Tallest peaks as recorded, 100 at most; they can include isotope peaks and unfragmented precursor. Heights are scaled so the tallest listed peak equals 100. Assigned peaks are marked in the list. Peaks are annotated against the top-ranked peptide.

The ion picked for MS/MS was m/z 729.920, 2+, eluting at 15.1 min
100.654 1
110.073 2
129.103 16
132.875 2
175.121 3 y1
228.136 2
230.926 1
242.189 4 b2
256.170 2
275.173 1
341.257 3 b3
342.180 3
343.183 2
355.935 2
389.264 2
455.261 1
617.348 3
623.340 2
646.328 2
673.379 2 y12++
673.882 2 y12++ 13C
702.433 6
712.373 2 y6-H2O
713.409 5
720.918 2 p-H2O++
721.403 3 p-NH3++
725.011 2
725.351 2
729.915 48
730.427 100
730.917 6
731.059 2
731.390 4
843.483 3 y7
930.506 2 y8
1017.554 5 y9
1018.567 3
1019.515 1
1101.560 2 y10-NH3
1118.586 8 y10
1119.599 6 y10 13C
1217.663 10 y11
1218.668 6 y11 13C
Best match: IKVTSSIQGEQIR
Estimated confidence: 99%
Modified residues: none | Molecular formula: C62H111N19O21 | Theoretical neutral mass: 1457.8202 Da | Explained intensity: 22% | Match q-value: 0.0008 | Order taken from the database: I7-I12

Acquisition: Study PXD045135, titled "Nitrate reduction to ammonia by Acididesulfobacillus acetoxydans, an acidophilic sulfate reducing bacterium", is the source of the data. The sample was prepared from Acididesulfobacillus acetoxydans. Enzyme: trypsin. The fragmentation method was HCD, and the measurements were made on Orbitrap Exploris 480.